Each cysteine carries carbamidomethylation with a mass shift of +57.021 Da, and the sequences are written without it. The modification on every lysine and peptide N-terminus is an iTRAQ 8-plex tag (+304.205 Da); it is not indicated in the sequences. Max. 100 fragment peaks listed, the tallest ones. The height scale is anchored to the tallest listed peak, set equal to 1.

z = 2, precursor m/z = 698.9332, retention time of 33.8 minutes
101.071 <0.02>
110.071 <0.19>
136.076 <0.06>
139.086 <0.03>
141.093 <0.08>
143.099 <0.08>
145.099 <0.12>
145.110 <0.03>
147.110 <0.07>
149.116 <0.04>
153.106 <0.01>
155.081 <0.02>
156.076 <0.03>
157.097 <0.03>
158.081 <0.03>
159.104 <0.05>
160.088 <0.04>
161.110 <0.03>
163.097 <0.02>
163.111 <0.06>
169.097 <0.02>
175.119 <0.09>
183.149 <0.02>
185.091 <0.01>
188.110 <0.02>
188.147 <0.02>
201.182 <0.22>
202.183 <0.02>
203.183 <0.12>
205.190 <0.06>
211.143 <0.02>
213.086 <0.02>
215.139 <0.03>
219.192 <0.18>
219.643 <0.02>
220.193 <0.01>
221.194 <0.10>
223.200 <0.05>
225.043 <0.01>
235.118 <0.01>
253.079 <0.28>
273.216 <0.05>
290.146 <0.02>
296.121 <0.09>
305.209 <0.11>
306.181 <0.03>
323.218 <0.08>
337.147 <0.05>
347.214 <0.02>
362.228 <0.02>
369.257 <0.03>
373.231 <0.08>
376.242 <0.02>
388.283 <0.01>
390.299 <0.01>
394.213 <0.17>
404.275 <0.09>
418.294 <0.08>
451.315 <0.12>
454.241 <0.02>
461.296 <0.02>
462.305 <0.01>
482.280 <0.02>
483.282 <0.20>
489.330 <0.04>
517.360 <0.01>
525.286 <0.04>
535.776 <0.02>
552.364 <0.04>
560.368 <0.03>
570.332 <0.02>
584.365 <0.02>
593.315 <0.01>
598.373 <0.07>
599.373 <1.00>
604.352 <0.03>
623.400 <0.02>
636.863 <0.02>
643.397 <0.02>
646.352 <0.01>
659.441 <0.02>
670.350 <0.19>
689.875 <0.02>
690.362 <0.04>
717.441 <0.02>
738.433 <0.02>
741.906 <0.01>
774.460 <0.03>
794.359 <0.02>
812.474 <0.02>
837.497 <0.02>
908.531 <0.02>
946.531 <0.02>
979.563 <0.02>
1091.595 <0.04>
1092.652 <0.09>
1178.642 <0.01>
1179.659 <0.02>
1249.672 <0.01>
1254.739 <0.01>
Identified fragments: 451.315 y1, 552.364 y2, 623.400 y3, 738.433 y4, 837.497 y5, 908.531 y6, 979.563 y7, 418.294 b1, 489.330 b2, 560.368 b3, 659.441 b4, 774.460 b5, 390.299 a1, 305.209 intact tag
Peptide call: LAAVDATK (prob. 0.90)
Modifications: only the fixed ones; Mass error: -2.0 ppm; Explained intensity: 10%; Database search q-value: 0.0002; Species: Penaeus vannamei; Order not fixed by the main ion series: none

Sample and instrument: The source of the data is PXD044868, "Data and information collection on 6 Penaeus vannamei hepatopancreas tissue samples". Sample organism: Penaeus vannamei. Experimental condition: material: hepatopancreas; treatment: white spot syndrome virus infection; time: 12 h post infection. Proteins were cut into peptides with trypsin. Mass spectrometer: Q Exactive HF.